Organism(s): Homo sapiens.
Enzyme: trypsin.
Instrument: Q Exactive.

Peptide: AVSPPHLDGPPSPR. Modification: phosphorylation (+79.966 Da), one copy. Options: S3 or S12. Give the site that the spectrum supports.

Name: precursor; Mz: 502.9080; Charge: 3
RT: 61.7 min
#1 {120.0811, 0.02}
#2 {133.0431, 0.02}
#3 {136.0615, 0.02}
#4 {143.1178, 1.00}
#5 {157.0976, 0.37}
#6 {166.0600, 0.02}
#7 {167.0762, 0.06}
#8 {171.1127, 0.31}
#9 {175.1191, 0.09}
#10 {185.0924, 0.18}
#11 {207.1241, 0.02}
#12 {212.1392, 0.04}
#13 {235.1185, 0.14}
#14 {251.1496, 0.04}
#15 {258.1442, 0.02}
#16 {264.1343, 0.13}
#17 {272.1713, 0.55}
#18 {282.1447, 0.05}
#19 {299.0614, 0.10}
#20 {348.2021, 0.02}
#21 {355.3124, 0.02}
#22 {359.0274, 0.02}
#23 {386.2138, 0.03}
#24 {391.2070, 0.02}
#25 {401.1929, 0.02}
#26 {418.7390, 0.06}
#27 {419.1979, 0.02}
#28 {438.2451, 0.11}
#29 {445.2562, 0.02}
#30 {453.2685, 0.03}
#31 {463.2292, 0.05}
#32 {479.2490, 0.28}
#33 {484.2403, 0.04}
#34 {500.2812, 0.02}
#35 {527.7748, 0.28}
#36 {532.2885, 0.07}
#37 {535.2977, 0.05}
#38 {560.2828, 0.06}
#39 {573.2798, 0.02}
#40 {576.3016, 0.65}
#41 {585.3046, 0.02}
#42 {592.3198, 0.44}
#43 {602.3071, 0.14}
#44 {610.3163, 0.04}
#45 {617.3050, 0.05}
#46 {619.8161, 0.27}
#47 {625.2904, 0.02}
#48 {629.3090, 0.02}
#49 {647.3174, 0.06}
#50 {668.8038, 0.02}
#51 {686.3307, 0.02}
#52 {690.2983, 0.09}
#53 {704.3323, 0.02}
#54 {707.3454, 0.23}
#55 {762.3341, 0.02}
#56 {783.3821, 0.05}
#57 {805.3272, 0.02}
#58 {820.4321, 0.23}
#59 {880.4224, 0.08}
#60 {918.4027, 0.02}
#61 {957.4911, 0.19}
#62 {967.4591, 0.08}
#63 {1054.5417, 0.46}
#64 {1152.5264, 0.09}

A modification at S12 accounts for y6 at 690.2983, y7 at 805.3272 and y10 at 1152.5264, whereas one at S3 does not. AVSPPHLDGPPS[Phospho]PR, with S12 as the site.

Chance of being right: 99%
Matched peaks: {"a2": 143.1178, "internal SP-CO": 157.0976, "b2": 171.1127, "y1": 175.1191, "internal SP": 185.0924, "internal PH-CO": 207.1241, "internal PH": 235.1185, "internal HL": 251.1496, "b3": 258.1442, "internal SPP-H2O": 264.1343, "y2": 272.1713, "internal SPP": 282.1447, "internal PHL": 348.2021, "y4-H3PO4": 438.2451, "internal PPHL": 445.2562, "internal PHLD": 463.2292, "y9-H3PO4++": 479.2490, "y10-H3PO4++": 527.7748, "y5-H3PO4": 535.2977, "internal PPHLD": 560.2828, "y11-H3PO4++": 576.3016, "y6-H3PO4": 592.3198, "internal PPHLDG": 617.3050, "y12-H3PO4++": 619.8161, "y11++": 625.2904, "y12++": 668.8038, "y6": 690.2983, "y7-H3PO4": 707.3454, "y7": 805.3272, "y8-H3PO4": 820.4321, "y8": 918.4027, "y9-H3PO4": 957.4911, "y10-H3PO4": 1054.5417, "y10": 1152.5264}